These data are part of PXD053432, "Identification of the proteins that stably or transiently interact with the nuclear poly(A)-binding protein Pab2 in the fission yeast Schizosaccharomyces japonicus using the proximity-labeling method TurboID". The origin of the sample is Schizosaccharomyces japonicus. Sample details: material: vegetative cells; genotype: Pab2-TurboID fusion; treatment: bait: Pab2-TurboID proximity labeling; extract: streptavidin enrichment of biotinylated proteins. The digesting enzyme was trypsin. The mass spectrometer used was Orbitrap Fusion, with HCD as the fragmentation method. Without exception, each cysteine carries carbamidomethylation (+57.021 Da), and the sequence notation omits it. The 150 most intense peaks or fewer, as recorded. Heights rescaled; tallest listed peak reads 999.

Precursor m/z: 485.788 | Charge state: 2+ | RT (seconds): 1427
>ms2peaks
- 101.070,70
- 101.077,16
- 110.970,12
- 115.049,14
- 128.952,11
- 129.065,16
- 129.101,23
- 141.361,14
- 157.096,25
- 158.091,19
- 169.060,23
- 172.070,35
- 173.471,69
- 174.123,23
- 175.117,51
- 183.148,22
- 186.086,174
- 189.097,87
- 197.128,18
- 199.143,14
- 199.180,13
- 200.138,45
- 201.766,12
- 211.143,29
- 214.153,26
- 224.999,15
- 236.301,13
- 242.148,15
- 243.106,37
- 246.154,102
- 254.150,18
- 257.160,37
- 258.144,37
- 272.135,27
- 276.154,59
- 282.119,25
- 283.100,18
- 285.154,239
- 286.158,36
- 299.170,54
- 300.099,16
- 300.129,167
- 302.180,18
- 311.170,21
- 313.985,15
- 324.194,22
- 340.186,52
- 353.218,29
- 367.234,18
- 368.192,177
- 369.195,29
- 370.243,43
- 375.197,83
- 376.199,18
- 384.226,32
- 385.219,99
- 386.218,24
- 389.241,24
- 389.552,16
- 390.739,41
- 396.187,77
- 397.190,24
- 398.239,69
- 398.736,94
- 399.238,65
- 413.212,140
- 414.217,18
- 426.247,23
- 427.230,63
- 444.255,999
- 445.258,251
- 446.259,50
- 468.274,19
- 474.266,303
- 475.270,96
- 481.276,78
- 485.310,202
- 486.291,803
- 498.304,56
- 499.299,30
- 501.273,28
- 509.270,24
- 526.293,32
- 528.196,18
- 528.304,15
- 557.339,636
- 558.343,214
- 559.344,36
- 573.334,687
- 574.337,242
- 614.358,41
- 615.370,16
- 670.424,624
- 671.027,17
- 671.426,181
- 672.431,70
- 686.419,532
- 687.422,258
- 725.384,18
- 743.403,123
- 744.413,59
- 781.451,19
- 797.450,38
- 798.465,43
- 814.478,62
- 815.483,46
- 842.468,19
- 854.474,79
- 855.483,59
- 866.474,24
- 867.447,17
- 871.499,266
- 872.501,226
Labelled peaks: 101.070 [immonium Q], 129.101 [a2], 157.096 [b2], 158.091 [y1-NH3], 175.117 [y1], 246.154 [y2], 257.160 [a3], 285.154 [b3], 286.158 [b3 13C], 299.170 [int(GQI)], 370.243 [a4], 375.197 [y3], 376.199 [y3 13C], 398.239 [b4], 398.736 [y7-H2O++], 399.238 [y7-H2O++ 13C], 474.266 [y4], 475.270 [y4 13C], 573.334 [y5], 574.337 [y5 13C], 686.419 [y6], 687.422 [y6 13C], 797.450 [y7-NH3], 814.478 [y7], 815.483 [y7 13C], 854.474 [y8-NH3], 855.483 [y8-NH3 13C], 871.499 [y8], 872.501 [y8 13C]
Suggested sequence: VGQIVVEAR
How sure: confident
Chemical formula: C42H75N13O13 | Cleavages seen: 8 of 8 | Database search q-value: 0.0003 | From protein: Elongation factor 2 (eft2b, B6JXX7) | Species: Schizosaccharomyces japonicus | Measured neutral mass: 969.561 Da | Residues the ladder does not order: none
Another precursor seems to contribute: GGGQIIPTAR (2+), giving 115.049 [b2], 172.070 [b3], 300.129 [b4], 413.212 [b5], 444.255 [y4], 526.293 [b6], 557.339 [y5], 670.424 [y6]